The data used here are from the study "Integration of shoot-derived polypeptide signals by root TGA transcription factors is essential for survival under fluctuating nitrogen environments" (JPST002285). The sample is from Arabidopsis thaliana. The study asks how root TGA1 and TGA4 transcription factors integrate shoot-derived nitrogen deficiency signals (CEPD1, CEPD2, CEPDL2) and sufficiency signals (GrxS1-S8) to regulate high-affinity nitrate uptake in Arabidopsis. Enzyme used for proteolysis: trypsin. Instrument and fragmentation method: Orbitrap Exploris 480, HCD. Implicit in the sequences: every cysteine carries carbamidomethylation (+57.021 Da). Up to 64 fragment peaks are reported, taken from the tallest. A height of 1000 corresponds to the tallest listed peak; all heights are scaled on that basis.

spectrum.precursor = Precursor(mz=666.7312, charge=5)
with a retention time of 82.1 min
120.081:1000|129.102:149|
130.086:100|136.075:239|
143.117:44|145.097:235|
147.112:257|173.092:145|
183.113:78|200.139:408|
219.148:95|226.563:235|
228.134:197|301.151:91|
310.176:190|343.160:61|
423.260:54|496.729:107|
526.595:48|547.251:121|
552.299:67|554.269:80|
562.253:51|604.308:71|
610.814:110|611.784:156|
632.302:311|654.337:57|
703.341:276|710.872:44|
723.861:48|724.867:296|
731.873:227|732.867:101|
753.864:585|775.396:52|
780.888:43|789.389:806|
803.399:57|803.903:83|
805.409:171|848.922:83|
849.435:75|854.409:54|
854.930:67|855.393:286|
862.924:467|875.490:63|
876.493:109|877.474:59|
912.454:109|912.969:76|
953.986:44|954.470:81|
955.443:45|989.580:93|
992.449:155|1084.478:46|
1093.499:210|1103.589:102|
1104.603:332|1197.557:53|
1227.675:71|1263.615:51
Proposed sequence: DPNEKRDHMVLLEFVTAAGITHGMDELYK [very strong, 99%]
Modifications: none; Theoretical neutral mass: 3328.6220 Da; Intensity explained: 66%; Bonds covered: 15 of 28; Protein match: Green fluorescent protein (GFP, P42212); Residues: 210-238; Protein's organism: Aequorea victoria; Order taken from the database: D1-D7, G19-I20, T21-D25
Peak annotations:
Imm-F 120.081
y1-H2O 129.102
y1-NH3 130.086
Imm-Y 136.075
TA-CO internal 145.097
y1 147.112
TA internal 173.092
TAAG internal 301.151
y2 310.176
y3 423.260
b8^2+ 496.729
b13^3+ 526.595
y9^2+ 547.251
y4 552.299
b9^2+ 562.253
b10^2+ 611.784
y11^2+ 632.302
y13^2+ 703.341
b12^2+ 724.867
y14^2+ 753.864
b13^2+ 789.389
y15^2+ 803.399
y15^2+ iso1 803.903
b14-NH3^2+ 854.409
b7 855.393
b14^2+ 862.924
b15^2+ 912.454
b16-NH3^2+ 954.470
b8 992.449
y9 1093.499